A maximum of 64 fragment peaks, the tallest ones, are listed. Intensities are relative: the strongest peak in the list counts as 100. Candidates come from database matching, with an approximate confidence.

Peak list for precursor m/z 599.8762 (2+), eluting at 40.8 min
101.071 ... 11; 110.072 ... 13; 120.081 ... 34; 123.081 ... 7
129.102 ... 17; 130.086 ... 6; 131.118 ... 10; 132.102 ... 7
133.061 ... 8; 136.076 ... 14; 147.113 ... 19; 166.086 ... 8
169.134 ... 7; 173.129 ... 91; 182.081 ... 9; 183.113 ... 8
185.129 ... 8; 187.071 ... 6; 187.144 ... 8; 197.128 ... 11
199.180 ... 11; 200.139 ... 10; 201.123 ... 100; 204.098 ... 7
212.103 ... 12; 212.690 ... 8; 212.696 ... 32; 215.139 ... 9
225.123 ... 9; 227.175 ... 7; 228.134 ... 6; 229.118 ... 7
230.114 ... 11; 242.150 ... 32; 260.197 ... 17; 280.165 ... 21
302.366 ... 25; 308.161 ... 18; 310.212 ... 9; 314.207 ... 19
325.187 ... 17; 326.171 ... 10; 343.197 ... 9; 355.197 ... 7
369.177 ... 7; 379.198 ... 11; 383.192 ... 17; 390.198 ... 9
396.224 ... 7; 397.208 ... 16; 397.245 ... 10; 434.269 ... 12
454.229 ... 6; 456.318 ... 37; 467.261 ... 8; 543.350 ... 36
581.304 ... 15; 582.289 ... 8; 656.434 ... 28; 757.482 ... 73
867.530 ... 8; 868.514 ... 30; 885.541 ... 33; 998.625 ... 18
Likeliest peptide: SLLQTISPVLK (confident)
Elemental formula: C55H99N13O16
Theoretical neutral mass: 1197.7333 Da
Intensity explained: 65%
Bonds covered: 8 of 10
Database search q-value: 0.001
Precursor neutral mass: 1197.738 Da
Order not shown by the fragments: S1-L2, P8-V9
Peak assignments:
101.071,imm(Q)
129.102,y1-H2O
130.086,y1-NH3
147.113,y1
169.134,int(PV-CO)
173.129,a2
183.113,b2-H2O
187.144,int(TI-CO)
197.128,int(PV)
199.180,int(LL-CO)
201.123,b2
212.103,int(QT-H2O)
215.139,int(TI)
227.175,int(LL)
230.114,int(QT)
242.150,int(LQ)
260.197,y2
310.212,int(PVL)
314.207,b3
325.187,int(LQT-H2O)
343.197,int(LQT)
397.245,int(ISPV)
434.269,y8-H2O^2
456.318,y4
543.350,y5
656.434,y6
757.482,y7
867.530,y8-H2O
868.514,y8-NH3
885.541,y8
998.625,y9

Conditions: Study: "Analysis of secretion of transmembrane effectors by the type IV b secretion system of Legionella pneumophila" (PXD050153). Sample species: Legionella pneumophila. Proteolytic enzyme: trypsin. For these measurements the instrument was Q Exactive and fragmentation was done by HCD.